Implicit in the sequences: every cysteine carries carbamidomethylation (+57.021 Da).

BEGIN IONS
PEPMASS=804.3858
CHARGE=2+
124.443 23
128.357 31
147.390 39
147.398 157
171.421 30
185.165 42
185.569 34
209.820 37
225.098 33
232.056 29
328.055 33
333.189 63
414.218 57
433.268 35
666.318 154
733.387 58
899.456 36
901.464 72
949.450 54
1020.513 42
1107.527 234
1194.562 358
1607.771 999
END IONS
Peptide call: YLHSSATDSTEQLR
Est. probability: 0.90
PTMs: none; Formula: C67H106N20O26; Theoretical neutral mass: 1606.7587 Da; Precursor mass error: -1.0 ppm; Backbone bonds with an ion: 6 of 13; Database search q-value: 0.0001; Protein: Integrator complex subunit 12 (LOC113502442, A0A7E5WGH9); Protein's organism: Trichoplusia ni; Measured neutral mass: 1606.757 Da; Residues the ladder does not order: Y1-L2, T7-D8, S9-R14
Annotated peaks:
- 1607.77: prec
- 1194.56: y11
- 1107.53: y10
- 666.32: y12(2+)
- 733.39: y6
- 414.22: b3
- 949.45: y8
- 1020.51: y9

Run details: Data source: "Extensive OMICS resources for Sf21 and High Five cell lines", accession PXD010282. The study's record names Spodoptera frugiperda and Trichoplusia ni. Sample details: strain: High Five; material: cells; extract: tryptic peptides, high pH reversed-phase prefractionated; method: MaxQuant Andromeda peak list, HCD FTMS. The peptides come from proteins digested with trypsin. The software merged each recognised isotope cluster into one peak at charge 1.